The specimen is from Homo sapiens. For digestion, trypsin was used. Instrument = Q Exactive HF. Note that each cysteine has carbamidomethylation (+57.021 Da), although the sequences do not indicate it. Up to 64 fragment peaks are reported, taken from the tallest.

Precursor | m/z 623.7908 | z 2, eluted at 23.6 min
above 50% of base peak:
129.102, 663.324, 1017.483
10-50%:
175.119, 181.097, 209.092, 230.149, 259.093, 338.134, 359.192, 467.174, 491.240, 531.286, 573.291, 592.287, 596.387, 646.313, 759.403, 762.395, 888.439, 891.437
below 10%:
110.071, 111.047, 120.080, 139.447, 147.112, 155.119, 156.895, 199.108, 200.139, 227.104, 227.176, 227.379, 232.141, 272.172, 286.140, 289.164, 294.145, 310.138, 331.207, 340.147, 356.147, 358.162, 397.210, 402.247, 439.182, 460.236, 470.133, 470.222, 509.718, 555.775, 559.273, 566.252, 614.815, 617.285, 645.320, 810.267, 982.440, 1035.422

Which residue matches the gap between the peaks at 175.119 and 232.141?
Observed 57.022, residue mass 57.021, matched to glycine (G).

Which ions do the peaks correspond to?
  175.119 y1
  232.141 y2
  331.207 y3
  491.240 y4
  592.287 y5
  663.324 y6
  762.395 y7
  891.437 y8
  559.273 y10 2+
  227.104 b2
  356.147 b3
  645.320 y6-H2O
  209.092 b2-H2O
  338.134 b3-H2O
  467.174 b4-H2O
  566.252 b5-H2O
  199.108 a2
  358.162 int(EEV)

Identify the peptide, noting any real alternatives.
1. EPEEVATCVGR | very high, 99%

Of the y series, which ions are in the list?
y1, y2, y3, y4, y5, y6, y7, y8 and y10.

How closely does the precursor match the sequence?
Theoretical m/z = 623.7903, thus error = +0.9 ppm.

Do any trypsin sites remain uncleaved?
Count: 0.

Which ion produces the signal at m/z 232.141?
The peak at m/z 232.141 is y2: the last 2 residues (GR), charge 1+.